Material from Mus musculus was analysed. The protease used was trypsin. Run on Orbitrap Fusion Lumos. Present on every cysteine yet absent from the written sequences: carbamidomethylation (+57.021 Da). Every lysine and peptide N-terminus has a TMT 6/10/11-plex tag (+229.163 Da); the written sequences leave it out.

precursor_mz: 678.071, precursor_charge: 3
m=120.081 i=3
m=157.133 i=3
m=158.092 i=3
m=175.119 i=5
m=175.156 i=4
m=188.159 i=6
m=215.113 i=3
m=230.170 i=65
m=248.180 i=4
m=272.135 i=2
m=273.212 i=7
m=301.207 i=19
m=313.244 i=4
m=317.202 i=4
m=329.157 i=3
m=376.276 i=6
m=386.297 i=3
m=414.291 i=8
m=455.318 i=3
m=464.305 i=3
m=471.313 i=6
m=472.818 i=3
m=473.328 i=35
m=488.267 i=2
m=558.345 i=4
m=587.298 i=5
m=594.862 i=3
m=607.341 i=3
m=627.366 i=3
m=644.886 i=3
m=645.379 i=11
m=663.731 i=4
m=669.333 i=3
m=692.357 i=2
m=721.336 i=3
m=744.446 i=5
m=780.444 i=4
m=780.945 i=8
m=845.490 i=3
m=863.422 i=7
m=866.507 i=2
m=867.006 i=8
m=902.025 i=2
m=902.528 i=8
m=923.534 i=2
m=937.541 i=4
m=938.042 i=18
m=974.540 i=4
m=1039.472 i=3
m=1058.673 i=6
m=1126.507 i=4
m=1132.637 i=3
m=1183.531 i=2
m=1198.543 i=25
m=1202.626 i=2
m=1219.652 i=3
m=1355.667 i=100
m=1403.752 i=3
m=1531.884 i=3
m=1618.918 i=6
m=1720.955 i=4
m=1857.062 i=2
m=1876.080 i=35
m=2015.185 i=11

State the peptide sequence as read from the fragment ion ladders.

The precursor m/z of 678.071 at charge 3+ translates to a neutral mass of 2031.191 Da.

Reading the y ions from the C-terminus, with water plus a proton (19.018) as the start:
y1 376.276: +357.258 = K(+229.16)
y2 473.328: +97.052 = P
y(n) 1058.673: +585.345 = a gap that this step does not resolve
y(n) 1618.918: +560.245 = a gap that this step does not resolve
From the last y ion up to MH+: 413.28 = a gap that could be A + L/I, after taking off the terminal +229.16

b series, read from the N-terminus, beginning at a proton (1.007):
b1 301.207: +300.200 = A with the terminal +229.16
b2 414.291: +113.084 = L/I
b3 471.313: +57.022 = G
b4 558.345: +87.032 = S
b5 645.379: +87.034 = S
b6 744.446: +99.067 = V
b7 845.490: +101.044 = T
b8 974.540: +129.050 = E
b10 1202.626: +228.086 = a gap that could be M + P, or N + N
Whole peptide (MH+, less water) minus the last b ion: 811.56 = a gap that this step does not resolve

From b 1202.626, y 473.328 and the neutral mass: 357.25 = K(+229.16)

Putting the steps together: ALGSSVTE[228.086]KPK. This is not a full sequence. Each L may be isoleucine.

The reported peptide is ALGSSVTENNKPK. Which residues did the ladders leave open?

NN weighs 228.086, for the gap of 228.086.
Whole peptide: calculated 2031.193 Da, measured 2031.191.

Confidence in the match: confident, 99%
Explained peaks: [(230.17, "intact tag"), (273.21, "a1"), (301.21, "b1"), (376.28, "y1"), (386.30, "a2"), (414.29, "b2"), (455.32, "y2-H2O"), (464.31, "y4-NH3 2+"), (471.31, "b3"), (472.82, "y4 2+"), (473.33, "y2"), (558.35, "b4"), (627.37, "b5-H2O"), (644.89, "y7 2+"), (645.38, "b5"), (744.45, "b6"), (780.44, "b11 2+"), (845.49, "b7"), (866.51, "y12 2+"), (974.54, "b8"), (1058.67, "y5"), (1202.63, "b10"), (1618.92, "y11")]